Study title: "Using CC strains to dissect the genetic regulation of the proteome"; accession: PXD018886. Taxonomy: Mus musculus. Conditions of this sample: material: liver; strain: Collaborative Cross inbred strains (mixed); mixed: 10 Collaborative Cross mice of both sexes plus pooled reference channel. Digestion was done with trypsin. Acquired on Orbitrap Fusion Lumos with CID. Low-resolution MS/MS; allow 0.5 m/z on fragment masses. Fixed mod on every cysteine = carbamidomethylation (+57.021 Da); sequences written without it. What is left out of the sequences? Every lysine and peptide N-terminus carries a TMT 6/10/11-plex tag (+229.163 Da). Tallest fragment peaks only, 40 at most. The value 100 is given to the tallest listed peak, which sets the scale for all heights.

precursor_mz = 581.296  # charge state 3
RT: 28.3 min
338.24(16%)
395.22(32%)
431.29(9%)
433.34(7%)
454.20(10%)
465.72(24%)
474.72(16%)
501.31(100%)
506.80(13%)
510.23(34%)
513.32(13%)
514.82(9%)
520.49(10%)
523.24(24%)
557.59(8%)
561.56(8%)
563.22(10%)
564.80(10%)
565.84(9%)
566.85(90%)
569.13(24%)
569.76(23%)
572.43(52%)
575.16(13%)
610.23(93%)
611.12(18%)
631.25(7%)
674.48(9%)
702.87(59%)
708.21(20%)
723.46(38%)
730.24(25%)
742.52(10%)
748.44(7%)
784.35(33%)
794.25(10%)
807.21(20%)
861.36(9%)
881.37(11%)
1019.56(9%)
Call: TNADVMSALSQGYR, secure, 99%
Molecular formula: C70[13C]4H121N20[15N]O25S | Monoisotopic mass: 1740.8668 Da | Bond coverage: 10 of 13 | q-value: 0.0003 | Source protein: Tyrosine-protein kinase Lyn (Lyn, P25911) | Position in protein: 448-461 | Organism: Mus musculus
Fragment ions: 338.24 y2, 395.22 y3, 465.72 b7-H2O 2+, 474.72 b7 2+, 501.31 b8-H2O 2+, 506.80 y9 2+, 510.23 b8 2+, 523.24 y4, 566.85 b9 2+, 610.23 y5, 611.12 y5 iso1, 631.25 b4, 674.48 b11 2+, 702.87 b12 2+, 723.46 y6, 730.24 b5, 784.35 b13 2+, 794.25 y7, 861.36 b6, 881.37 y8, 1019.56 b8